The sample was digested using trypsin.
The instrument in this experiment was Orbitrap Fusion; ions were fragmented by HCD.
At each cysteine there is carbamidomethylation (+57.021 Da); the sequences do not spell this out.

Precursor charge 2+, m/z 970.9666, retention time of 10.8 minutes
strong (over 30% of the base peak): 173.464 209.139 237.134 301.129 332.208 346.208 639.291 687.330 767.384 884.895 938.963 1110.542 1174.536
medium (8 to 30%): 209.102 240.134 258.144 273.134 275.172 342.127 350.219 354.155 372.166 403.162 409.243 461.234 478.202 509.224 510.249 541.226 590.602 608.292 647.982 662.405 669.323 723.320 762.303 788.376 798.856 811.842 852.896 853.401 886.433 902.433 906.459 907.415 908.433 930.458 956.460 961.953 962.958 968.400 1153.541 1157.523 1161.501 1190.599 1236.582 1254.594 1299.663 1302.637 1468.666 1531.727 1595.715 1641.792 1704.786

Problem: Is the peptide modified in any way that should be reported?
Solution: Yes, the peptide carries oxidation on M8.

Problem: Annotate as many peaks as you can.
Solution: 275.17 [y2]; 346.21 [y3]; 461.23 [y4]; 687.33 [y6]; 788.38 [y7]; 930.46 [y9]; 1174.54 [y11]; 1302.64 [y12]; 1704.79 [y15]; 852.90 [y15++]; 902.43 [y16++]; 237.13 [b2]; 350.22 [b3]; 510.25 [b4]; 639.29 [b5]; 767.38 [b6]; 1153.54 [b10]; 1254.59 [b11]; 1595.72 [b14]; 258.14 [y2-NH3]; 669.32 [y6-H2O]; 1110.54 [y11-CH4SO]; 332.21 [b3-H2O]; 1190.60 [b11-CH4SO]; 1236.58 [b11-H2O]; 1531.73 [b14-CH4SO]; 209.14 [a2]; 938.96 [precursor-CH4SO++]; 961.95 [precursor-H2O++]; 342.13 [int. PED]; 403.16 [int. LCE]; 541.23 [int. PEDAQ]; 853.40 [y15++ isotope]

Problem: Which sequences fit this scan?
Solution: HVLCEKPM(+15.99)AATPEDAQK (confidence 0.99)

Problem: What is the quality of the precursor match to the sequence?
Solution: Theoretical m/z 970.9639; mass error +2.8 ppm.

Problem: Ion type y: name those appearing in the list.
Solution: y2, y3, y4, y6, y7, y9, y11, y12, y15 and y16.

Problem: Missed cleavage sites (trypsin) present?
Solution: No missed cleavages.

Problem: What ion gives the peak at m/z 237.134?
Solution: m/z 237.134 represents b2, namely the first 2 residues (HV), charge 1+.